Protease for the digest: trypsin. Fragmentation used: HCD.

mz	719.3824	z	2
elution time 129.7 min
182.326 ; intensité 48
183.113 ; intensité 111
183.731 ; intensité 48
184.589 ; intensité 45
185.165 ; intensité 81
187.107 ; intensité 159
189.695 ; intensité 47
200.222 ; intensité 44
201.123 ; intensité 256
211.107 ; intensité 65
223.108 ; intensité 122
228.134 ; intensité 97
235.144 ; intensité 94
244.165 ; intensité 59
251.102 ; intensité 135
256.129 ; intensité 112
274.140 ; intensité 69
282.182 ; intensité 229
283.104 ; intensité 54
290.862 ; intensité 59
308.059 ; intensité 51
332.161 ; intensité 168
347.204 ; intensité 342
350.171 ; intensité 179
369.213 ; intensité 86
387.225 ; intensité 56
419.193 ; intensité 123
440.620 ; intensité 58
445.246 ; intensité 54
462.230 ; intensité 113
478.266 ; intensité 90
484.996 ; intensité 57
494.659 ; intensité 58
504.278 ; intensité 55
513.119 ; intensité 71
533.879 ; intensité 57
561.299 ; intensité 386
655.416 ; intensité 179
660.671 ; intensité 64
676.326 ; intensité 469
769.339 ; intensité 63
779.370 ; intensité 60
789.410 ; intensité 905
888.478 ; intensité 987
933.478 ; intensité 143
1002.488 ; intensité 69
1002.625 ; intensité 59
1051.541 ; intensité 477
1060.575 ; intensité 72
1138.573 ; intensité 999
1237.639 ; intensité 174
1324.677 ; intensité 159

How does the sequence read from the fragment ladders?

At charge 2+, a precursor m/z of 719.3824 gives a neutral mass of 1436.750 Da.

y ladder from the C-terminus, baseline water + proton = 19.018:
y? 347.204: +328.186 = an open gap
y? 462.230: +115.026 = D
y? 561.299: +99.069 = V
y? 676.326: +115.027 = D
y? 789.410: +113.084 = L/I
y? 888.478: +99.068 = V
y? 1051.541: +163.063 = Y
y? 1138.573: +87.032 = S
y? 1237.639: +99.066 = V
y? 1324.677: +87.038 = S
Delta (MH+ - last y): 113.08 = L/I

b series, N-terminal end first, starting from the mass of a proton (1.007):
b2 201.123: +200.116 = perhaps L/I + S, or T + V (order unknown)
b4 387.225: +186.102 = perhaps S + V (order unknown)

Result: LSVSYVLDVD[328.186], incomplete where a mass is shown. Each L may be isoleucine.

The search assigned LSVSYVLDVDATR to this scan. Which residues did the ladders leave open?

328.186 = ATR (calculated 328.186)
Its calculated mass is 1436.751 Da, and the precursor gives 1436.750.

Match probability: 99%
Interpreted peaks:
347.204: y3
462.230: y4
561.299: y5
676.326: y6
789.410: y7
888.478: y8
1051.541: y9
1138.573: y10
1237.639: y11
1324.677: y12
201.123: b2
387.225: b4
183.113: b2-H2O
282.182: b3-H2O
369.213: b4-H2O
187.107: int. SV
223.108: int. SY-CO
251.102: int. SY
256.129: int. SVS-H2O
274.140: int. SVS
332.161: int. VSY-H2O
350.171: int. VSY